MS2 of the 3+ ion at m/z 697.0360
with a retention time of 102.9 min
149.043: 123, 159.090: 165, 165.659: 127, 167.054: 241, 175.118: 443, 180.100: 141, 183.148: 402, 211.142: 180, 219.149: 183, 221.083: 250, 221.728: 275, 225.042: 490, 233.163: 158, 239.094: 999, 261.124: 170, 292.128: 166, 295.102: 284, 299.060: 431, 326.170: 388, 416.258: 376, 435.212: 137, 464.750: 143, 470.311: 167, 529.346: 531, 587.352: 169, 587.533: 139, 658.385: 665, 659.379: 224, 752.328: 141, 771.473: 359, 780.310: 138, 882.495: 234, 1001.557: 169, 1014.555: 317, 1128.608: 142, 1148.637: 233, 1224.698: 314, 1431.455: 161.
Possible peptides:
- SGFEALM(ox)LPLDQLELLQR (confident)
Mods: oxidation on M7; Precursor mass error: -3.0 ppm; Share of listed intensity explained: 38%; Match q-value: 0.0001; Species: Nitrospira moscoviensis; Order taken from the database: S1-F3, E4-M7, P9-L10, D11-Q12, L16-Q17
Ion assignments: y1 = 175.118 | b3 = 292.128 | PLD internal = 326.170 | y3 = 416.258 | y4 = 529.346 | y5 = 658.385 | b7 = 752.328 | y6 = 771.473 | y7-NH3 = 882.495 | y8 = 1014.555 | y10 = 1224.698

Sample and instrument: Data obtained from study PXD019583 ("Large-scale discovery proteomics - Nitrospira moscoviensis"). Organism: Nitrospira moscoviensis. Recorded for this sample: run type: fraction series; strain: M-1; genome: NZ_CP011801.1; material: cells; medium: NOB mineral salts medium with nitrite; setting: membrane bioreactor, steady state; extract: soluble protein fraction, high pH reversed-phase fractionated; fraction: high pH fraction 7. Enzyme: trypsin. Measured on Q Exactive.